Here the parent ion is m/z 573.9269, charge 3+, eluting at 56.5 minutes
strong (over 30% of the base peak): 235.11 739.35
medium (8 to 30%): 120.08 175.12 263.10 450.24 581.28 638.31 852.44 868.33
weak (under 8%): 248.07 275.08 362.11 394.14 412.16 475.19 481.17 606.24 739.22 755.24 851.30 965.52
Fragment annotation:
175.12	y(1)
450.24	y(3)
581.28	y(4)
638.31	y(5)
739.35	y(6)
852.44	y(7)
965.52	y(8)
263.10	b(2)
394.14	b(3)
481.17	b(4)
755.24	b(6)
868.33	b(7)
851.30	b(7)-17
235.11	a(2)
248.07	internal SC(cam)
275.08	internal C(cam)N
362.11	internal SC(cam)N
475.19	internal SC(cam)NL
120.08	immonium F
Leading candidate: DFMSC(cam)NLITGMFQR, probability 99%
PTMs: carbamidomethylation on C5
Chemical formula: C73H114N20O22S3
Calculated monoisotopic mass: 1718.7579 Da
Explained intensity: 96%
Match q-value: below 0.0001
From protein: Elongation factor 1-gamma (NEZAVI_LOCUS11495, A0A9P0MRW8)
Taxon: Nezara viridula

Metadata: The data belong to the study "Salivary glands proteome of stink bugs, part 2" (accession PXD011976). Sampled organism(s): Nezara viridula. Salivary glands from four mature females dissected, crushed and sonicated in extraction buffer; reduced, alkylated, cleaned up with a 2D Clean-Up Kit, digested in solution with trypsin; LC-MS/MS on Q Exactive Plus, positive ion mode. Sample conditions: material: salivary glands; sex and stage: mature female; extract: soluble protein extract, trypsin digest. Protein cleavage by trypsin. Acquired on Q Exactive Plus.